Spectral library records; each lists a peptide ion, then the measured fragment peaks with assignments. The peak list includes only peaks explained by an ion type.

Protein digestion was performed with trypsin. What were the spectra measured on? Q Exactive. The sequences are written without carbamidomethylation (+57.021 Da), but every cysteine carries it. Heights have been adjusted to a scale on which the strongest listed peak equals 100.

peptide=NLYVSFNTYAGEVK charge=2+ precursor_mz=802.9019
101.0714 3 internal AG-CO
102.0553 2 E immonium
120.0810 8 F immonium
129.0664 1 internal AG
129.1024 8 y1-H2O
130.0860 5 y1-NH3
136.0758 95 Y immonium
147.1127 10 y1
187.0714 3 internal GE
187.1066 2 internal VS
198.0871 3 internal NT-H2O
200.1394 100 a2
201.1236 3 internal EV-CO
207.1135 5 internal SF-CO
211.1070 2 b2-NH3
216.0981 6 internal NT
228.1345 38 b2
228.1707 1 y2-H2O
229.1183 1 internal EV
235.1075 3 internal SF
235.1439 13 internal YV-CO
246.1821 11 y2
249.1600 3 internal LY-CO
258.1092 6 internal AGE
263.1394 3 internal YV
277.1546 2 internal LY
332.1606 11 internal YVS-H2O
349.1513 2 internal SFN
350.1708 1 internal YVS
357.2141 2 y3-H2O
363.1629 1 internal FNT
373.1860 6 b3-H2O
374.1718 5 b3-NH3
375.2196 2 y3
379.1628 1 internal NTY
391.1982 53 b3
432.2441 18 y4
450.1968 5 internal SFNT
503.2860 14 y5
666.3506 10 y6
767.3895 8 y7
881.4329 6 y8
1028.4961 6 y9
1115.5337 29 y10
1214.6045 14 y11
1377.6483 7 y12
Confidence: secure, 99%

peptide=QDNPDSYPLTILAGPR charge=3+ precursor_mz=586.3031
101.0720 7 a1
112.0874 4 R-NH3 immonium
127.0870 5 internal GP-CO
136.0763 100 Y immonium
155.0823 6 internal GP
157.1334 5 internal LA-CO
158.0931 6 y1-NH3
175.1196 16 y1
183.1499 40 internal PL-CO
185.1291 5 internal LA
187.1449 17 internal LT-CO
197.1288 3 internal LT-H2O
199.1811 51 internal IL-CO
211.1447 24 internal PL
213.0877 17 internal PD
215.1400 14 internal LT
226.0830 6 b2-H2O
227.0675 7 b2-NH3
227.1759 90 internal IL
242.1504 4 internal LAG
244.0937 14 b2
255.1462 26 y2-NH3
272.1724 7 y2
282.1092 20 internal PDS-H2O
294.1828 30 internal PLT-H2O
300.1195 17 internal PDS
312.1641 26 y3-NH3
312.1948 8 internal PLT
328.2238 3 internal LTI
329.1938 42 y3
340.1263 12 b3-H2O
341.1108 8 b3-NH3
358.1363 12 b3
383.2044 14 y4-NH3
400.2313 73 y4
460.2923 3 y9-H2O++
496.2914 5 y5-NH3
513.3156 95 y5
552.2068 3 b5-H2O
553.1942 5 b5-NH3
626.3996 43 y6
639.2365 18 b6-H2O
657.2469 11 b6
727.4485 100 y7
802.2990 22 b7-H2O
820.3074 23 b7
822.5283 3 y8-H2O
840.5312 29 y8
919.5798 5 y9-H2O
937.5891 55 y9
Confidence: secure, 99%

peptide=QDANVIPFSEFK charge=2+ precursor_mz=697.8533
101.0700 12 a1
102.0554 5 E immonium
120.0813 23 F immonium
129.1028 20 y1-H2O
130.0864 9 y1-NH3
147.1129 15 y1
183.1493 2 internal IP-CO
185.1655 7 internal VI-CO
186.0879 18 internal AN
186.1239 5 internal NV-CO
187.0716 4 internal DA
189.0880 2 internal SE-CO
199.0720 6 internal SE-H2O
211.1444 3 internal IP
213.1600 4 internal VI
214.1182 4 internal NV
216.0984 7 a2
217.0817 10 internal SE
217.1341 15 internal PF-CO
226.0827 12 b2-H2O
227.0668 11 b2-NH3
235.1077 3 internal FS
244.0932 17 b2
245.1292 17 internal PF
276.1695 4 y2-H2O
285.1571 8 internal ANV
294.1817 27 y2
297.1211 6 b3-H2O
298.1039 14 b3-NH3
301.1135 8 internal DAN
314.1500 7 internal PFS-H2O
315.1284 10 b3
332.1613 14 internal PFS
346.1401 3 internal FSE-H2O
364.1522 8 internal FSE
377.6921 2 y6++
400.1818 4 internal DANV
405.2149 8 y3-H2O
411.1633 14 b4-H2O
412.1469 30 b4-NH3
423.2227 5 y3
429.1759 5 b4
461.2038 23 internal PFSE
492.2368 2 y4-H2O
510.2498 28 y4
511.2113 32 b5-NH3
608.2722 10 internal PFSEF
623.3165 12 b6-H2O
657.3268 9 y5
736.3648 5 y6-H2O
754.3784 100 y6
849.4476 2 y7-H2O
850.4402 8 y7-NH3
867.4589 23 y7
Confidence: secure, 99%

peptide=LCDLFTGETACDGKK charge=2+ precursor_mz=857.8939
120.0811 6 F immonium
129.1025 18 y1-H2O
130.0864 3 y1-NH3
133.0430 15 C(cam) immonium
147.1130 5 y1
229.1168 4 internal DL
233.1645 3 internal LF-CO
246.1263 11 a2
261.1579 3 internal LF
274.1217 19 b2
276.0658 33 internal CD
332.2283 15 y3
389.1481 100 b3
447.2565 5 y4
461.1796 4 internal CDGK
607.2838 12 y5
678.3208 6 y6
779.3661 9 y7
965.4240 15 y9
1066.4734 30 y10
1213.5454 17 y11
Confidence: secure, 99%

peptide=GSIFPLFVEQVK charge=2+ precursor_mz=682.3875
101.0704 11 Q immonium
120.0813 100 F immonium
127.0501 3 b2-H2O
129.1024 15 y1-H2O
130.0865 7 y1-NH3
147.1130 9 y1
230.1487 2 a3
240.1349 59 b3-H2O
246.1803 3 y2
258.1454 11 b3
356.2301 10 y3-H2O
357.1765 8 internal VEQ
357.2149 5 y3-NH3
358.2133 28 internal IFP
374.2396 4 y3
376.1863 3 internal FVE
457.2813 7 internal PLFV
503.2828 11 y4
586.3228 12 internal PLFVE
602.3521 18 y5
749.4211 29 y6
862.4992 10 y7
959.5549 35 y8
Confidence: secure, 99%